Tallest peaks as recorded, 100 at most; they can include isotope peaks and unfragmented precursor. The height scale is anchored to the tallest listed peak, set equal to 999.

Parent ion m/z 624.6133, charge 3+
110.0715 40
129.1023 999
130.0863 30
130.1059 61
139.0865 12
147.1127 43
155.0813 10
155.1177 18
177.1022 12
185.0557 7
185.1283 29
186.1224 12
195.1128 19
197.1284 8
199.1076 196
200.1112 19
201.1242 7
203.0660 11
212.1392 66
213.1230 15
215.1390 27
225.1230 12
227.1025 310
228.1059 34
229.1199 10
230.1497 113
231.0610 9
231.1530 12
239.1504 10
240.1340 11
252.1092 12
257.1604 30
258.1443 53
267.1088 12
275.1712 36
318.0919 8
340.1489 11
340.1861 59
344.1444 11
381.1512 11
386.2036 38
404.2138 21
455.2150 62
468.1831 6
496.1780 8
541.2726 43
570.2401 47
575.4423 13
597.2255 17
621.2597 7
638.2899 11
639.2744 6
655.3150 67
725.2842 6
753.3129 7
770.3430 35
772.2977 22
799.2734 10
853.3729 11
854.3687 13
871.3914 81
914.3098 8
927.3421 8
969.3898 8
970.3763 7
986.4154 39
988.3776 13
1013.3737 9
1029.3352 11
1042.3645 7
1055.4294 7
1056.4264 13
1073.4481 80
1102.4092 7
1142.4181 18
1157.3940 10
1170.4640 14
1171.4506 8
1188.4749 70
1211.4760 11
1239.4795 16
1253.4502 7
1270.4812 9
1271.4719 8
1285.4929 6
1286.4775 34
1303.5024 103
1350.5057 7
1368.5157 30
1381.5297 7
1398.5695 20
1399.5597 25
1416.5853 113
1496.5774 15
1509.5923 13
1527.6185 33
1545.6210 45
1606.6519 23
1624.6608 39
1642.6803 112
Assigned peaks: y1 = 147.1127, y2 = 275.1712, y3 = 404.2138, y4 = 541.2726, y5 = 655.3150, y6 = 770.3430, y7 = 871.3914, y8 = 986.4154, y9 = 1073.4481, y10 = 1188.4749, y11 = 1303.5024, y12 = 1416.5853, y13 = 1545.6210, y14 = 1642.6803, b2 = 230.1497, y1-H2O = 129.1023, y1-NH3 = 130.0863, y2-H2O = 257.1604, y2-NH3 = 258.1443, y3-H2O = 386.2036, y5-NH3 = 638.2899, y6-NH3 = 753.3129, y7-H2O = 853.3729, y7-NH3 = 854.3687, y8-NH3 = 969.3898, y9-H2O = 1055.4294, y9-NH3 = 1056.4264, y10-H2O = 1170.4640, y10-NH3 = 1171.4506, y11-H2O = 1285.4929, y11-NH3 = 1286.4775, y12-H2O = 1398.5695, y12-NH3 = 1399.5597, y13-H2O = 1527.6185, y14-H2O = 1624.6608, b2-H2O = 212.1392, b2-NH3 = 213.1230, internal-DS-H2O = 185.0557, internal-PE-CO = 199.1076, internal-LD-CO = 201.1242, internal-DS = 203.0660, internal-PE = 227.1025, internal-LD = 229.1199, internal-DD = 231.0610, internal-NH = 252.1092, internal-HE = 267.1088, internal-DDS = 318.0919, internal-PEL = 340.1861, internal-LDD = 344.1444, internal-NHE = 381.1512, internal-PELD = 455.2150, internal-TDNH = 468.1831, internal-DNHE = 496.1780, internal-PELDD = 570.2401, H immonium = 110.0715, y1-H2O iso1 = 130.1059, internal-PE-CO iso1 = 200.1112, internal-PE iso1 = 228.1059, b2 iso1 = 231.1530
Interpretation: TKPELDDSDTDNHEQK, probability 0.99
PTMs: none
Intensity explained: 87%
Bond coverage: 14 of 15
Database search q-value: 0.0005
Taxon: Spodoptera frugiperda
Measured neutral mass: 1870.818 Da
Residues whose order the peaks leave open: T1-K2

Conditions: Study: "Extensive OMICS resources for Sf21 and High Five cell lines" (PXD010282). Species listed for the study: Spodoptera frugiperda and Trichoplusia ni. Sample conditions: strain: Sf21; material: cells; extract: tryptic peptides, high pH reversed-phase prefractionated; method: MaxQuant Andromeda peak list, HCD FTMS. Digestion enzyme: trypsin. Charge deconvolution was applied to those fragments whose charge was readable.